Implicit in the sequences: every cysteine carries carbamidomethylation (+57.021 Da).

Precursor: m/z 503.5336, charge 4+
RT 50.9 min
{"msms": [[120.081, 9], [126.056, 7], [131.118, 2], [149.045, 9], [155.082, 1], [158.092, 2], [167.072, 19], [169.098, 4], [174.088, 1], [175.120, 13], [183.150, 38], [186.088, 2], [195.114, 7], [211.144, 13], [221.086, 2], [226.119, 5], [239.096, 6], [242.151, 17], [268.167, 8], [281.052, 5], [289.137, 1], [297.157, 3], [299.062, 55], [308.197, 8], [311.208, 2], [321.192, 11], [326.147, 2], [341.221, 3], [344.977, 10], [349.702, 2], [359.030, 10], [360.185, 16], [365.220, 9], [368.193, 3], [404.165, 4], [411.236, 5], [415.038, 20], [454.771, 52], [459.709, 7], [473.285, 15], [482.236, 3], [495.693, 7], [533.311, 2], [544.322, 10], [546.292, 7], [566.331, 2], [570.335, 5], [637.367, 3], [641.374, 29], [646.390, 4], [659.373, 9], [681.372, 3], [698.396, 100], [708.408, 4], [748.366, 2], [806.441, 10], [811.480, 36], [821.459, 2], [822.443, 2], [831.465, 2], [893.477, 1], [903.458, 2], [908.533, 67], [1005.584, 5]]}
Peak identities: internal-GP 155.082, y1-NH3 158.092, internal-PA 169.098, y1 175.120, internal-PI-CO 183.150, internal-AN 186.088, internal-PP 195.114, internal-PI 211.144, internal-PAG 226.119, b2 242.151, internal-VPA 268.167, internal-PAGA 297.157, internal-PPI 308.197, y6^2 321.192, b3 341.221, y7^2 349.702, internal-PPIG 365.220, internal-PAGAA 368.193, y9^2 454.771, y4 473.285, internal-PAGAAN 482.236, internal-PPIGPA 533.311, y5 544.322, b6 566.331, b7 637.367, y6 641.374, y7-NH3 681.372, y7 698.396, b8 708.408, y8 811.480, b9 822.443, y9 908.533, y10 1005.584
Sequences that fit: {"LQVPAGAANPSPPIGPALGQR": 0.99}
Mods: none | Formula: C89H147N27O26 | Monoisotopic mass: 2010.1011 Da | Matched intensity: 66% | Bonds covered: 14 of 20 | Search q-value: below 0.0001 | Protein's organism: Brucella abortus | Observed mass: 2010.105 Da | Stretches of unproven order: L1-Q2, P4-G6, P10-S11, L18-Q20

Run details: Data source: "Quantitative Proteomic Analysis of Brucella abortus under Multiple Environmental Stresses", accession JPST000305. Source species: Brucella abortus. Sample details: strain: 104-M; material: cells. Protease for the digest: trypsin. The peptides were measured on Q Exactive.